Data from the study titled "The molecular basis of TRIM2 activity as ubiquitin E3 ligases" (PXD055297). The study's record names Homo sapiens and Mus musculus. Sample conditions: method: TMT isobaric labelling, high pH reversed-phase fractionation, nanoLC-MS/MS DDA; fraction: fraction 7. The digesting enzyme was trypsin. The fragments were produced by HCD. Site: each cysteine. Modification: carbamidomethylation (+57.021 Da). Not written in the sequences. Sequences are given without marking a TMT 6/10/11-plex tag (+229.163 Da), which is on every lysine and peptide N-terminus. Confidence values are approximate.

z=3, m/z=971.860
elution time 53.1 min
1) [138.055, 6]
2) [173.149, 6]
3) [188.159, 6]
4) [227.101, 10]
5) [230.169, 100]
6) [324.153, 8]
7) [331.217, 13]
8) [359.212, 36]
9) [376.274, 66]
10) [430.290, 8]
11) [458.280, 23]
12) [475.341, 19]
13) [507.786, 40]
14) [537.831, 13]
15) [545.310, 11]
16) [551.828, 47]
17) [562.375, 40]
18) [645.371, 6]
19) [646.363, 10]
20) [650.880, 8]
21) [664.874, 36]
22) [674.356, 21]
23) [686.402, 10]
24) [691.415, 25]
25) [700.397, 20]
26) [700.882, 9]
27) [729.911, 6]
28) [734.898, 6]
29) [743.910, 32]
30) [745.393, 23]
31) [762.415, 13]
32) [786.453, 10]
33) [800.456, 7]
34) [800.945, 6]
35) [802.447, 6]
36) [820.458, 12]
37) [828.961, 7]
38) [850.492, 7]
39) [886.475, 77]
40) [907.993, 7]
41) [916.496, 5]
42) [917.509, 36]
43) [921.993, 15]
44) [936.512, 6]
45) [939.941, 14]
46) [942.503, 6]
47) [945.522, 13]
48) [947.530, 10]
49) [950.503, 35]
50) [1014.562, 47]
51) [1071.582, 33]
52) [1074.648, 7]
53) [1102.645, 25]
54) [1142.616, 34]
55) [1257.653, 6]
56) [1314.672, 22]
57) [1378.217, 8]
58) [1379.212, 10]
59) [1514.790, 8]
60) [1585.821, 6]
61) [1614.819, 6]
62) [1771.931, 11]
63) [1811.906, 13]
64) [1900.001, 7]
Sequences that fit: {"EVSEAKPEASLGDAGPPEESVK": 0.99}
Molecular formula: C118[13C]12H212N27[15N]3O44
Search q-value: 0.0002
Organism: Mus musculus
Annotation:
| m/z | ion |
|---|---|
| 230.169 | tag ion |
| 886.475 | b_13++ |
| 376.274 | y_1 |
| 551.828 | b_6++ |
| 1014.562 | y_7 |
| 507.786 | y_7++ |
| 562.375 | y_3 |
| 664.874 | b_8++ |
| 359.212 | b_1 |
| 917.509 | y_6 |
| 950.503 | b_15++ |
| 1142.616 | y_9 |
| 1071.582 | y_8 |
| 743.910 | b_10++ |
| 1102.645 | b_6 |
| 691.415 | y_4 |
| 745.393 | b_5 |
| 458.280 | b_2 |
| 1314.672 | y_11 |
| 674.356 | b_4 |
| 700.397 | b_9++ |
| 475.341 | y_2 |
| 921.993 | b_14++ |
| 1811.906 | y_16 |
| 331.217 | a_1 |
| 820.458 | y_5 |
| 1771.931 | b_13 |
| 545.310 | b_3 |
| 227.101 | int(PE) |
| 646.363 | a_4 |
| 430.290 | a_2 |
| 324.153 | int(PPE) |
| 1514.790 | y_13 |
| 828.961 | b_12++ |
| 800.456 | b_11++ |
| 1074.648 | a_6 |
| 1900.001 | b_15 |
| 734.898 | b_10-H2O++ |
| 645.371 | int(SEAK) |
| 1257.653 | y_10 |
| 802.447 | y_5-H2O |
| 1585.821 | y_14 |